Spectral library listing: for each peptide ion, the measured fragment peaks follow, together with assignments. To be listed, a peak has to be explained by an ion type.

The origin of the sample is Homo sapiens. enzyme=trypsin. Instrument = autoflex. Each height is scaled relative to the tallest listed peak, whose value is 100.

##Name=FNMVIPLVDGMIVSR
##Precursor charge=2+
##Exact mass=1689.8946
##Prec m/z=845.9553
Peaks
262.113: 12 <b_2>, 262.150: 4 <y_2>, 393.158: 50 <b_3>, 456.293: 2 <y_4-H2O>, 464.229: 16 <a_4>, 474.301: 8 <y_4>, 475.197: 8 <b_4-NH3>, 492.226: 50 <b_4>, 495.267: 4 <y_9 2+>, 543.798: 3 <y_10 2+>
577.314: 14 <a_5>, 588.280: 13 <b_5-NH3>, 600.334: 2 <y_11 2+>, 605.308: 28 <b_5>, 662.361: 11 <y_6>, 715.396: 3 <y_13 2+>, 777.388: 8 <y_7>, 836.945: 2 <precursor-H2O 2+>, 876.460: 16 <y_8>, 989.536: 6 <y_9>
1086.597: 100 <y_10>, 1199.679: 18 <y_11>, 1298.754: 3 <y_12>
Reliability: 99%

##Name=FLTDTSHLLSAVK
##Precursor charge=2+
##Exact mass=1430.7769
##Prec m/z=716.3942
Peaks
233.161: 40 <a_2>, 404.245: 16 <y_4>, 459.219: 13 <b_4-H2O>, 514.773: 15 <b_9 2+>, 517.335: 18 <y_5>, 577.805: 11 <y_11-NH3 2+>, 584.796: 8 <b_11-H2O 2+>, 586.317: 100 <y_11 2+>, 630.414: 35 <y_6>, 634.355: 9 <y_12-NH3 2+>
642.856: 34 <y_12 2+>, 643.347: 10 <b_12 2+>, 647.304: 11 <b_6-H2O>, 707.389: 34 <precursor-H2O 2+>, 767.466: 32 <y_7>, 802.371: 8 <b_7>, 854.506: 56 <y_8>, 887.454: 10 <a_8>, 915.457: 20 <b_8>, 955.552: 52 <y_9>
1028.537: 12 <b_9>, 1070.591: 65 <y_10>, 1153.613: 11 <y_11-H2O>, 1171.622: 60 <y_11>, 1186.608: 20 <b_11>
Reliability: 99%

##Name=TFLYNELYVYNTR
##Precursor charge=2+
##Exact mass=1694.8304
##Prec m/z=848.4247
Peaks
249.119: 11 <b_2>, 362.202: 35 <b_3>, 525.280: 14 <b_4>, 535.268: 8 <y_4-H2O>, 553.276: 51 <y_4>, 622.286: 33 <b_5-NH3>, 652.342: 55 <y_5>, 751.327: 24 <b_6-NH3>, 768.343: 8 <b_6>, 798.372: 7 <y_6-NH3>
815.404: 100 <y_6>, 864.414: 8 <b_7-NH3>, 928.485: 50 <y_7>, 1057.531: 21 <y_8>, 1143.576: 6 <b_9>, 1171.568: 25 <y_9>, 1334.629: 18 <y_10>
Reliability: 99%

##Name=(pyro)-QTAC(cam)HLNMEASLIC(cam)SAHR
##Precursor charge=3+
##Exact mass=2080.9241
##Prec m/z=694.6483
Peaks
312.183: 7 <y_2>, 315.642: 13 <y_5 2+>, 428.723: 8 <y_7 2+>, 470.246: 24 <y_4>, 472.241: 15 <y_8 2+>, 534.714: 13 <b_9 2+>, 605.241: 10 <b_11-NH3 2+>, 613.244: 8 <y_5-NH3>, 630.274: 100 <y_5>, 743.358: 66 <y_6>
808.337: 38 <b_7>, 856.445: 19 <y_7>, 926.423: 7 <y_16-H2O 2+>, 939.377: 13 <b_8>, 943.470: 25 <y_8>, 954.411: 6 <b_17 2+>, 1014.506: 27 <y_9>, 1068.435: 6 <b_9>, 1208.474: 21 <b_11-H2O>, 1321.575: 9 <b_12-H2O>
Reliability: 99%